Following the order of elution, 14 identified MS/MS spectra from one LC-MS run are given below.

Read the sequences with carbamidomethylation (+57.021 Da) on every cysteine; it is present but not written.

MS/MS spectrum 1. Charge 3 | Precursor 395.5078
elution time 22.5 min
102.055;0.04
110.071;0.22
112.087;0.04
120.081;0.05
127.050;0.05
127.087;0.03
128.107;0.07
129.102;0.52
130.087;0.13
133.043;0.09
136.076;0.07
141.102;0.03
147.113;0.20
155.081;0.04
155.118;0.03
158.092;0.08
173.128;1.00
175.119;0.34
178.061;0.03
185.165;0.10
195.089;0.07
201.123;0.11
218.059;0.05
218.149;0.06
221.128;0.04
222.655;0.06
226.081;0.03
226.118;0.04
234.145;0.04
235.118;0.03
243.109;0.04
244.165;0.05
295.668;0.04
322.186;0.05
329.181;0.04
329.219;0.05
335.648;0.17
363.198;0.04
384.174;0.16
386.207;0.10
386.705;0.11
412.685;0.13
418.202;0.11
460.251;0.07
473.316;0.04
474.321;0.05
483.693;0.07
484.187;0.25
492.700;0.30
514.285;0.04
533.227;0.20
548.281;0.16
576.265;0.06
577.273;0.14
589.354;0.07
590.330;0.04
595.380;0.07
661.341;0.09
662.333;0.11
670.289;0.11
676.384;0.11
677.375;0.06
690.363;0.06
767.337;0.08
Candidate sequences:
1. SICGPHDQDR | near certain, 99%
Peak labels:
imm H	110.071
imm R-NH3	112.087
internal GP-CO	127.087
imm C(cam)	133.043
internal GP	155.081
y1-NH3+	158.092
a2+	173.128
y1+	175.119
b2+	201.123
internal CG	218.059
internal PH	235.118
y5++	335.648
y6++	384.174
y7++	412.685
y3+	418.202
y8-H2O++	483.693
y8-NH3++	484.187
y8++	492.700
y4+	533.227
y5+	670.289
y6+	767.337

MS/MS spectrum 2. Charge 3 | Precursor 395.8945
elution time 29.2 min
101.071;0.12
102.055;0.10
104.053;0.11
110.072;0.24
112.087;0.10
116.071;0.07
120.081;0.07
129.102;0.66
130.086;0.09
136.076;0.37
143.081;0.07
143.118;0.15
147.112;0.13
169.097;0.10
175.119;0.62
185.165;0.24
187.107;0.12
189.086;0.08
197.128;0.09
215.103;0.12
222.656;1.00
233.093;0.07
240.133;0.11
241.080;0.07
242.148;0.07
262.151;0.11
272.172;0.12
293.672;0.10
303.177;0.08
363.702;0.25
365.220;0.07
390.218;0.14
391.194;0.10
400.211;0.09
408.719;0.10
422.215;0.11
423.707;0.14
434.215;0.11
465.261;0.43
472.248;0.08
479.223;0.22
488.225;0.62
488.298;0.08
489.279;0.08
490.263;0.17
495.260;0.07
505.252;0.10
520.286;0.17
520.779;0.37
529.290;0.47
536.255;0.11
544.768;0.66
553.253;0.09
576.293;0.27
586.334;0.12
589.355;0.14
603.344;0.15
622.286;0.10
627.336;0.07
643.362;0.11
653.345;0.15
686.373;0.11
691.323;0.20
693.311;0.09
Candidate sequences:
1. KQLQEDIRR | near certain, 99%
Peak labels:
imm Q	101.071
imm E	102.055
imm R-NH3	112.087
b2-H2O++	120.081
y1+	175.119
y3++	222.656
b2-NH3+	240.133
p-NH3+++	390.218
y6++	408.719
y7++	465.261
y8-H2O++	520.286
y8-NH3++	520.779
y8++	529.290
Further peaks fit a co-eluting peptide: VDAAMAGR, 2+, precursor 395.70. Ions: b2+ 215.103, y3+ 303.177, y4+ 434.215, y5+ 505.252, y6+ 576.293

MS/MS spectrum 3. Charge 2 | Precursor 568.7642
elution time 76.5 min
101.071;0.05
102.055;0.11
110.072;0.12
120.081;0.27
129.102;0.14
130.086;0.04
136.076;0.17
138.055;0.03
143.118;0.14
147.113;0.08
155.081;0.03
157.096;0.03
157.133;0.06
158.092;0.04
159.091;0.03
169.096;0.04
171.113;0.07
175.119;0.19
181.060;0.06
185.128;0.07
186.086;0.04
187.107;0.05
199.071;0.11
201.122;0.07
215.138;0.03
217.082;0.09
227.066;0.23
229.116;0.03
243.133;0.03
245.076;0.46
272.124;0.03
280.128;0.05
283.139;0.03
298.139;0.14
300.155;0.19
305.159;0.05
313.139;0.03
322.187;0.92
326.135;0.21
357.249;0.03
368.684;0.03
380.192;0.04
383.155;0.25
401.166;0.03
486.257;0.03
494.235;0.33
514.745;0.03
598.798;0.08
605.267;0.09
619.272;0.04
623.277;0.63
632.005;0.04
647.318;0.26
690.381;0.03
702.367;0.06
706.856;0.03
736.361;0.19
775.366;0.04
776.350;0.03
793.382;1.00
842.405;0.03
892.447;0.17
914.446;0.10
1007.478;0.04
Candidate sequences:
1. EDVGLEGDFR | near certain, 99%
Peak labels:
a1+	102.055
imm F	120.081
internal VG-CO	129.102
internal GL-CO	143.118
internal VG	157.096
y1-NH3+	158.092
internal GL	171.113
y1+	175.119
internal LE-CO	215.138
a2+	217.082
b2-H2O+	227.066
internal LE	243.133
b2+	245.076
internal DVG	272.124
internal GLE	300.155
y2-NH3+	305.159
y2+	322.187
b3-H2O+	326.135
y6++	368.684
b4-H2O+	383.155
b4+	401.166
y4+	494.235
y5-H2O+	605.267
y5+	623.277
y6+	736.361
y7-H2O+	775.366
y7-NH3+	776.350
y7+	793.382
y8+	892.447
y9+	1007.478

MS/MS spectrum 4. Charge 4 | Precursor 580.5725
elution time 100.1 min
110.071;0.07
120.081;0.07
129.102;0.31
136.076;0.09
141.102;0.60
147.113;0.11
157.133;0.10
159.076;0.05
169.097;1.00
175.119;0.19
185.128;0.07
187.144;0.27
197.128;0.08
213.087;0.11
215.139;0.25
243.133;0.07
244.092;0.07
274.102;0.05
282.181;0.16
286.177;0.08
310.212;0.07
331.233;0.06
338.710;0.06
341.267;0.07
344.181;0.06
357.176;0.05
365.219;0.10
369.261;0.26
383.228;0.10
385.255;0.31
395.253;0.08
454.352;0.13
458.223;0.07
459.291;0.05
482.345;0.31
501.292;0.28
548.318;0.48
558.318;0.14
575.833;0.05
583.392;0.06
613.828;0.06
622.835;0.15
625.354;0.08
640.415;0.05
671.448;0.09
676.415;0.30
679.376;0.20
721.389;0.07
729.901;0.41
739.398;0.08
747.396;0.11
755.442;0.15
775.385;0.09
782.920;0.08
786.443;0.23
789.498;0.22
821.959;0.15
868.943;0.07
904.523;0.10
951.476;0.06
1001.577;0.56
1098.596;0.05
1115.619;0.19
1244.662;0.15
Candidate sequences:
1. RIVITGDADIDHDQVLVQAIK | near certain, 99%
Peak labels:
imm H	110.071
y1-H2O+	129.102
y1+	147.113
y3+	331.233
a3+	341.267
b3+	369.261
a4+	454.352
y4+	459.291
b4+	482.345
y10++	575.833
b5+	583.392
b6+	640.415
y6+	671.448
y13++	747.396
b7+	755.442
b14++	775.385
y14++	782.920
y16++	868.943

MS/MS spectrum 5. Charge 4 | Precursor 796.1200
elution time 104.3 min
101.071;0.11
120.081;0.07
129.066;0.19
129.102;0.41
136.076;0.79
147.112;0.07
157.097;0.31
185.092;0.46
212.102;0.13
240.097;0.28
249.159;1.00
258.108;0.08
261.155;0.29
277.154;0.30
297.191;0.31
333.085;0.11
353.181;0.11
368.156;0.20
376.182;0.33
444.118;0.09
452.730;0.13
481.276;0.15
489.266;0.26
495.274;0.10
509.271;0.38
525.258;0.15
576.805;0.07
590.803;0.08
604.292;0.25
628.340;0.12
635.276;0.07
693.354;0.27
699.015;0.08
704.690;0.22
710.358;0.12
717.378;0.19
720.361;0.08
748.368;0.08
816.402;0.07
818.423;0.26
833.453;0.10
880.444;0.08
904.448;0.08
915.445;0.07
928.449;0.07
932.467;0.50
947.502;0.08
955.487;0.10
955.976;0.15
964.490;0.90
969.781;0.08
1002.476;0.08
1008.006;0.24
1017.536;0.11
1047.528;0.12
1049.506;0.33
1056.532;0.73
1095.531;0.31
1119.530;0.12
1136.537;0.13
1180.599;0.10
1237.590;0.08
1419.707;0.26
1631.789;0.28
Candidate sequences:
1. EQQCGDLISFHTVDADKTSPGFLCAQEK | very likely, 90%
Peak labels:
imm Q	101.071
imm F	120.081
y1-H2O+	129.102
y1+	147.112
b2-H2O+	240.097
b2+	258.108
b3-H2O+	368.156
y9++	525.258
y5+	635.276
y6+	748.368
y18++	1002.476
y9+	1049.506
y20++	1119.530
y10+	1136.537
y11+	1237.590

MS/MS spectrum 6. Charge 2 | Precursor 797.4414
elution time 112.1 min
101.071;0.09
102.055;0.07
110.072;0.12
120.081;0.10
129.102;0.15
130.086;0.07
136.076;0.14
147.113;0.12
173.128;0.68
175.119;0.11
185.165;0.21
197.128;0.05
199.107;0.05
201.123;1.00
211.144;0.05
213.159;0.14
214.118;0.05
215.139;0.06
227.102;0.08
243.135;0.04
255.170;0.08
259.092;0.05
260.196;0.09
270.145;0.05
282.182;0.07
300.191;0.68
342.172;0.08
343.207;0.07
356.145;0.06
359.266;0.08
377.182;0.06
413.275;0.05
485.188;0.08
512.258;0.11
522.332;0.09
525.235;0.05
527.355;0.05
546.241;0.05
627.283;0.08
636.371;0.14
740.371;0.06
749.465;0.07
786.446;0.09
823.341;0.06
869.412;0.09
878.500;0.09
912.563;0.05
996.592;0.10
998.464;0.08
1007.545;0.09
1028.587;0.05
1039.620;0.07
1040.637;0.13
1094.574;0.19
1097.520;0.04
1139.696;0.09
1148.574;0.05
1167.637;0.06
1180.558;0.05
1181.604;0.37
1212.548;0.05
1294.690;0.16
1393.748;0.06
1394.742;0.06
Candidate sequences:
1. SIVLSSEEINYVIK | near certain, 99%
Peak labels:
imm E	102.055
y1-H2O+	129.102
y1-NH3+	130.086
imm Y	136.076
y1+	147.113
a2+	173.128
internal IV-CO	185.165
b2+	201.123
internal IV	213.159
internal EI-CO	215.139
internal EI	243.135
internal EE	259.092
y2+	260.196
b3-H2O+	282.182
b3+	300.191
y3+	359.266
internal NYV	377.182
b4+	413.275
y4+	522.332
y5+	636.371
y6+	749.465
y7+	878.500
y8+	1007.545
y9+	1094.574
y10+	1181.604
y11+	1294.690
y12+	1393.748
y12+ 13C	1394.742
Further peaks fit a co-eluting peptide: EAGHGTQKEEIPEEELAEDVEEIDHAER, 4+, precursor 798.12. Ions: y1+ 175.119, y4+ 512.258, y5+ 627.283, y6+ 740.371, y7+ 869.412, y9+ 1097.520, b11+ 1180.558, y10+ 1212.548

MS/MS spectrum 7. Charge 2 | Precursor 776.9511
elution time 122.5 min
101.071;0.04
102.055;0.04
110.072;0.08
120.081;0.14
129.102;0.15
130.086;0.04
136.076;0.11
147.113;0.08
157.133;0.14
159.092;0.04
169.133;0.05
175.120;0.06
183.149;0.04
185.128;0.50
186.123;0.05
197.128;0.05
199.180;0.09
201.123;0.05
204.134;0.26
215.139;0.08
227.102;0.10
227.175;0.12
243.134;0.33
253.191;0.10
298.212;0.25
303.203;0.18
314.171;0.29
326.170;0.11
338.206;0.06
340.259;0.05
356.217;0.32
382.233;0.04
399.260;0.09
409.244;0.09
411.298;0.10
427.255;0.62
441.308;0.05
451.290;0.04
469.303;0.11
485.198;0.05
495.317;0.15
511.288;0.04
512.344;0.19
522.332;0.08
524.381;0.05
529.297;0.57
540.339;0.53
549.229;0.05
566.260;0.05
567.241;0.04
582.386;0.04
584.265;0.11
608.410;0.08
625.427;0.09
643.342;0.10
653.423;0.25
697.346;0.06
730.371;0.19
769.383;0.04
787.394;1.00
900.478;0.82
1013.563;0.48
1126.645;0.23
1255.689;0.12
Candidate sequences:
1. IALELLIGSNPEVGK | near certain, 99%
Peak labels:
imm E	102.055
y1-H2O+	129.102
y1-NH3+	130.086
y1+	147.113
a2+	157.133
b2+	185.128
y2-H2O+	186.123
internal LL-CO	199.180
y2+	204.134
internal LE-CO	215.139
internal PE	227.102
internal LL	227.175
internal LE	243.134
b3+	298.212
y3+	303.203
internal ALE	314.171
internal PEV	326.170
internal LEL-H2O	338.206
internal LLI	340.259
internal LEL	356.217
a4+	399.260
b4-H2O+	409.244
b4+	427.255
internal LELL	469.303
y5-H2O+	511.288
a5+	512.344
b5-H2O+	522.332
y5+	529.297
b5+	540.339
a6+	625.427
y6+	643.342
b6+	653.423
y7+	730.371
y8-H2O+	769.383
y8+	787.394
y9+	900.478
y10+	1013.563
y11+	1126.645
y12+	1255.689

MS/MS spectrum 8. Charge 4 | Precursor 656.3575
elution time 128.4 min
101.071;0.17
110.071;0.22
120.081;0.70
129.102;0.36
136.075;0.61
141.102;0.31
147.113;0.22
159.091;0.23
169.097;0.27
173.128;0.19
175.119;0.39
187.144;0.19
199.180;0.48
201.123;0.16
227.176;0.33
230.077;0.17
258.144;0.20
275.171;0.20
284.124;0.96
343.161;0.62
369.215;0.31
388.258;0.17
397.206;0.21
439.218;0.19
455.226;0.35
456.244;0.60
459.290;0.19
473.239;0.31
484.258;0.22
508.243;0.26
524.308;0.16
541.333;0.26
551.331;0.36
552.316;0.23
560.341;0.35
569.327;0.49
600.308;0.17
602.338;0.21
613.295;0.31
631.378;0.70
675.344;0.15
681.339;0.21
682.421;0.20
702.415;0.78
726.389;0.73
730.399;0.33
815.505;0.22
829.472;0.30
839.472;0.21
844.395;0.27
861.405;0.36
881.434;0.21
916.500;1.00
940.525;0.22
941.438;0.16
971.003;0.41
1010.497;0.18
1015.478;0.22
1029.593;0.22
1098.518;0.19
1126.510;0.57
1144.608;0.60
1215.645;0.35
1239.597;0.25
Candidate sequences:
1. LLNDLLPFCRPGPEGQLAATALQK | near certain, 99%
Peak labels:
imm Q	101.071
imm F	120.081
y1-H2O+	129.102
y1+	147.113
a2+	199.180
b2+	227.176
y2-NH3+	258.144
y2+	275.171
internal GPE	284.124
internal LND	343.161
y3+	388.258
b4-NH3+	439.218
b4+	456.244
y4+	459.290
a5+	541.333
y5+	560.341
b5+	569.327
y6+	631.378
b6+	682.421
y7+	702.415
y8+	815.505
y18++	971.003

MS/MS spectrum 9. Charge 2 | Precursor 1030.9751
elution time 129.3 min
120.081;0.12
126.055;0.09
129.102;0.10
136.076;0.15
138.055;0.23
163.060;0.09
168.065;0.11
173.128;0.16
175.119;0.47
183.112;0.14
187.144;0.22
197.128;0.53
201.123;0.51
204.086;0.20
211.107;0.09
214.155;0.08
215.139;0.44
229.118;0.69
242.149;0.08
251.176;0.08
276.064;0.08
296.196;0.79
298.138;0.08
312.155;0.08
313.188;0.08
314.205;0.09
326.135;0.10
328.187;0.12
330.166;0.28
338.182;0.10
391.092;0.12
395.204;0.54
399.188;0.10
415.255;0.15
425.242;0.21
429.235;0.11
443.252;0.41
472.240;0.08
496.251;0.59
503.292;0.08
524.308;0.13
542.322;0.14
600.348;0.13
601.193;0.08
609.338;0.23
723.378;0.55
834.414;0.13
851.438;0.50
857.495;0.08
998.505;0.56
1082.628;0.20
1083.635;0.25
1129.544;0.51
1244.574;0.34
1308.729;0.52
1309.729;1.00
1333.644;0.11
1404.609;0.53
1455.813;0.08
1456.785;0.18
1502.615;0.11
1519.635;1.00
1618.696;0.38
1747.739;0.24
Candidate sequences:
1. LTVEVDCDMFQNLTGYR | near certain, 99%
Peak labels:
imm F	120.081
imm Y	136.076
internal TV-CO	173.128
y1+	175.119
internal TV-H2O	183.112
a2+	187.144
b2-H2O+	197.128
internal TV	201.123
internal VE-H2O	211.107
b2+	215.139
internal VE	229.118
internal DC	276.064
b3-H2O+	296.196
internal TVE-H2O	312.155
b3+	314.205
internal VEV	328.187
internal TVE	330.166
y2+	338.182
internal DCD	391.092
y3+	395.204
a4+	415.255
b4-H2O+	425.242
internal TVEV	429.235
b4+	443.252
y4+	496.251
b5-H2O+	524.308
b5+	542.322
y5+	609.338
y6+	723.378
y7-NH3+	834.414
y7+	851.438
y8+	998.505
y9+	1129.544
y10+	1244.574
y11+	1404.609
y12-NH3+	1502.615
y12+	1519.635
y13+	1618.696
y14+	1747.739

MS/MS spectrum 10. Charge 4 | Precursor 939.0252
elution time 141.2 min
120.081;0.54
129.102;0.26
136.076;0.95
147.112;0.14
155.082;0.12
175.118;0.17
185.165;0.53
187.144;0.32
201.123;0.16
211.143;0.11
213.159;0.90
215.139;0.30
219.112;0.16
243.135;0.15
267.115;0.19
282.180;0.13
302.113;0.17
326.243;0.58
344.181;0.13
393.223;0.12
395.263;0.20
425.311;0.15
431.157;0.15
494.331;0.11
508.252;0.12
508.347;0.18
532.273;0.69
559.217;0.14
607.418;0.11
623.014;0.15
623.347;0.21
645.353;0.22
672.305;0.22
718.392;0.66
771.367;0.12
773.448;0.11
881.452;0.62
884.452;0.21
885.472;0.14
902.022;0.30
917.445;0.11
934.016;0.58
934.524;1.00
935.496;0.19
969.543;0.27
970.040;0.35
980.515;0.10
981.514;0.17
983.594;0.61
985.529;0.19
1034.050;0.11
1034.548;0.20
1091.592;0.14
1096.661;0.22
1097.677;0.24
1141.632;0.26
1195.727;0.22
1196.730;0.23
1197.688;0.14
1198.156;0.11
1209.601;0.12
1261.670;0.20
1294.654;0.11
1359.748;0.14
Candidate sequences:
1. LVLVSITLENNYLTLEAPGM(ox)EQIVLPIKLPSSNK | very likely, 90%
Peak labels:
y1-H2O+	129.102
imm Y	136.076
y1+	147.112
internal PG	155.082
a2+	185.165
internal IT-CO	187.144
internal SI	201.123
internal LP	211.143
b2+	213.159
internal IT	215.139
internal LE	243.135
internal PGM(ox)	302.113
b3+	326.243
internal TLE	344.181
b4+	425.311
internal PGM(ox)E	431.157
b5-H2O+	494.331
y5+	532.273
internal PGM(ox)EQ	559.217
b6-H2O+	607.418
y17+++	623.014
y17+++ 13C	623.347
y6+	645.353
internal PGM(ox)EQI	672.305
y7+	773.448
y17-CH4SO++	902.022
y17++	934.016
p-H2O++++	934.524
y18++	969.543
y18++ 13C	970.040
y9+	983.594
y19++	1034.050
y19++ 13C	1034.548
y10+	1096.661
y11+	1195.727
y11+ 13C	1196.730
y22++	1197.688
b12+	1359.748

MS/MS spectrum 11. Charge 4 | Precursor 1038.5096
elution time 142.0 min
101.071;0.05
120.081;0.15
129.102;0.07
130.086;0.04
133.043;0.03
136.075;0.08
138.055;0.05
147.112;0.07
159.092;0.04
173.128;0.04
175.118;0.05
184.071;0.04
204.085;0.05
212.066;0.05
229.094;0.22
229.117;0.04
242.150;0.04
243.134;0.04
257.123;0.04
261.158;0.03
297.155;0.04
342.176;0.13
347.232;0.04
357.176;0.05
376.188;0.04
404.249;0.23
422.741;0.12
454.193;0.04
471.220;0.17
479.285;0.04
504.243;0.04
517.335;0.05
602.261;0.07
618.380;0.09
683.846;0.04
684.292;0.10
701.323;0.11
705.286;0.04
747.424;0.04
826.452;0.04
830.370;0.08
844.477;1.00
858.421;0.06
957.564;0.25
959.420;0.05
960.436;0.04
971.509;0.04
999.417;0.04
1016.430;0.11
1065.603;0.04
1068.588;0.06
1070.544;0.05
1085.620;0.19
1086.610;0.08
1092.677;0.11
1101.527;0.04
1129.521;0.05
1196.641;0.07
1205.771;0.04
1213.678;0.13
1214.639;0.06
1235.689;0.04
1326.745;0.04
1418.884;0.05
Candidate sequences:
1. NNIEMVEEGISTCENLQDFLLSSNSLQQLPETIGSLK | near certain, 99%
Peak labels:
imm Q	101.071
imm F	120.081
y1-H2O+	129.102
y1-NH3+	130.086
imm C(cam)	133.043
y1+	147.112
b2-NH3+	212.066
b2+	229.094
internal VE	229.117
internal LQ	242.150
internal IE	243.134
internal QQ	257.123
internal FL	261.158
b3+	342.176
y3+	347.232
internal NIE	357.176
internal DFL	376.188
y4+	404.249
y8++	422.741
b4-NH3+	454.193
b4+	471.220
y9++	479.285
internal LQDF	504.243
y5+	517.335
b5+	602.261
y6+	618.380
b6-NH3+	684.292
b6+	701.323
y7+	747.424
b7+	830.370
y8+	844.477
y9+	957.564
b8+	959.420
b9-NH3+	999.417
b9+	1016.430
y10-NH3+	1068.588
y10+	1085.620
a10+	1101.527
b10+	1129.521
y11-NH3+	1196.641
y11+	1213.678
y12+	1326.745

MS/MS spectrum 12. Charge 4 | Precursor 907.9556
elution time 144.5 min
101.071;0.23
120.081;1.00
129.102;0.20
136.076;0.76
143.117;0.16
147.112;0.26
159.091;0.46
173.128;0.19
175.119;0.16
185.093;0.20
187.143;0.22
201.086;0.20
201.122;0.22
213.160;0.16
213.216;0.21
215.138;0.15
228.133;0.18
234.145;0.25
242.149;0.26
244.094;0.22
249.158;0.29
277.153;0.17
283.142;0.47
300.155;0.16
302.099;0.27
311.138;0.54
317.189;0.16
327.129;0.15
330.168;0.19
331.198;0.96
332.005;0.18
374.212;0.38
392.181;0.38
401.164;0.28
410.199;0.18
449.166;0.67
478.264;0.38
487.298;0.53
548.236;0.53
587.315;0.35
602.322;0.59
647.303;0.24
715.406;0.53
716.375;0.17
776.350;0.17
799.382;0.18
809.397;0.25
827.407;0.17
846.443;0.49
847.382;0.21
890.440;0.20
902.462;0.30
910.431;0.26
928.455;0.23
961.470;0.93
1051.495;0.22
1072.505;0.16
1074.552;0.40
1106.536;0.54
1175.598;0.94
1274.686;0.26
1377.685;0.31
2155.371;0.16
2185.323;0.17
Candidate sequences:
1. YFVSSGSVTVNADSSVQLLAEEAVTLDMLDLGAAR | very likely, 90%
Peak labels:
imm Q	101.071
imm F	120.081
imm Y	136.076
internal VT-CO	173.128
y1+	175.119
internal TL-CO	187.143
internal AE	201.086
internal VT	201.122
internal TL	215.138
internal VQ	228.133
internal QL	242.149
a2+	283.142
internal EAV	300.155
b2+	311.138
y3+	317.189
y4+	374.212
internal AEEA	401.164
b3+	410.199
y5+	487.298
y6+	602.322
y7+	715.406
b8+	827.407
y8+	846.443
b9-H2O+	910.431
b9+	928.455
y9+	961.470
y10+	1074.552
y11+	1175.598
y12+	1274.686

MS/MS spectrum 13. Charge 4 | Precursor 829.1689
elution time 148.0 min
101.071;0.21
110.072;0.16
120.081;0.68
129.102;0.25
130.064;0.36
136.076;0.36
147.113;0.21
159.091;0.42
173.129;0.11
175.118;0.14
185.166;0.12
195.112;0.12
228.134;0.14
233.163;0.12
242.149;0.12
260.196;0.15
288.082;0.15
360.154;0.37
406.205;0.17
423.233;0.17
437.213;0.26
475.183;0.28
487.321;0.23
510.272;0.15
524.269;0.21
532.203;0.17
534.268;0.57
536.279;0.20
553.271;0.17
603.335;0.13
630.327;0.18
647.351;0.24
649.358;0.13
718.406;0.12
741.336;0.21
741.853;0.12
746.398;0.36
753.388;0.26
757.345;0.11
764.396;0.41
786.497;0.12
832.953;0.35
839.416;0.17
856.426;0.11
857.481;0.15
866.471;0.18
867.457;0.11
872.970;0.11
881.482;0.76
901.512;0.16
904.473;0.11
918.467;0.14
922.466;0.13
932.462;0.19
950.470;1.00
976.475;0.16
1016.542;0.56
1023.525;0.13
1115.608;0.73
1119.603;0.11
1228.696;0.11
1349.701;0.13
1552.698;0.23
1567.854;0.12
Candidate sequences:
1. EGIHVLDWPFDDGAPPPNQIVDDWLNLLK | near certain, 99%
Peak labels:
imm Q	101.071
imm H	110.072
imm F	120.081
y1-H2O+	129.102
y1+	147.113
imm W	159.091
internal PP	195.112
internal LN	228.134
internal QI	242.149
y2+	260.196
internal DDG	288.082
internal PFD	360.154
internal PPPN	406.205
b4+	437.213
internal PFDD	475.183
y4+	487.321
b9++	524.269
internal PFDDG	532.203
internal PPPNQ	534.268
b5+	536.279
internal PPPNQI	647.351
b6+	649.358
b13++	741.336
b7+	764.396
y6+	786.497
y14++	832.953
y15-NH3++	872.970
y15++	881.482
y7+	901.512
b8-H2O+	932.462
b8+	950.470
y8+	1016.542
y9+	1115.608
y10+	1228.696
b14+	1552.698
y13+	1567.854

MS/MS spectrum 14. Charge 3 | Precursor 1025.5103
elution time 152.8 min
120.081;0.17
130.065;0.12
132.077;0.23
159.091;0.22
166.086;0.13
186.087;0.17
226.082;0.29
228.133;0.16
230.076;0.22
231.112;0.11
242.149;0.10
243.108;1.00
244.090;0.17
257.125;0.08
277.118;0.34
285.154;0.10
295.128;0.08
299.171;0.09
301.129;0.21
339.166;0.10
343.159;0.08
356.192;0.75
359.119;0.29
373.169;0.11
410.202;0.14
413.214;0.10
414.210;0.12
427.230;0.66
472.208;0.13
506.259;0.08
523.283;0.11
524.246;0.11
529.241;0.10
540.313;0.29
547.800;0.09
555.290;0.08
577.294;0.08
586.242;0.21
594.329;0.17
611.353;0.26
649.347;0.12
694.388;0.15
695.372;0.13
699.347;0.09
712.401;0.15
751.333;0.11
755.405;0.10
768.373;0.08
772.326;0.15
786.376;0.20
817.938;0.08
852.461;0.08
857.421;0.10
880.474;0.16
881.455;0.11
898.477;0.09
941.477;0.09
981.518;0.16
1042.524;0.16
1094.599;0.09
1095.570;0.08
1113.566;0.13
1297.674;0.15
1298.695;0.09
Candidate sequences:
1. NQLALATWTIQGVANALSGDIWNIDNEF | very likely, 90%
Peak labels:
imm F	120.081
imm W	159.091
y1+	166.086
internal QG	186.087
b2-NH3+	226.082
internal NI	228.133
internal DN	230.076
internal QL	242.149
b2+	243.108
internal NE	244.090
internal ANA	257.125
y2-H2O+	277.118
internal QGV	285.154
y2+	295.128
internal IQG	299.171
internal WN	301.129
b3-NH3+	339.166
internal NID	343.159
b3+	356.192
internal DNE	359.119
internal LSGD	373.169
b4-NH3+	410.202
internal IWN	414.210
b4+	427.230
b5-NH3+	523.283
internal DIWN	529.241
b5+	540.313
b6-NH3+	594.329
b6+	611.353
b7-H2O+	694.388
b7-NH3+	695.372
b7+	712.401
y6+	751.333
b8-H2O+	880.474
b8-NH3+	881.455
b8+	898.477
b9-H2O+	981.518
b10-H2O+	1094.599
b10-NH3+	1095.570
b12+	1297.674

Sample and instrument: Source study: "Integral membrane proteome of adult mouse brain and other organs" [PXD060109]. Sample from Mus musculus. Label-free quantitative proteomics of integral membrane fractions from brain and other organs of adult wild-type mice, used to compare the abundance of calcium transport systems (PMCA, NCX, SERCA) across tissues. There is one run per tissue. Recorded for this sample: genotype: wild type; material: spleen; extract: integral membrane fraction (carbonate-extracted); time: adult. Digest: trypsin.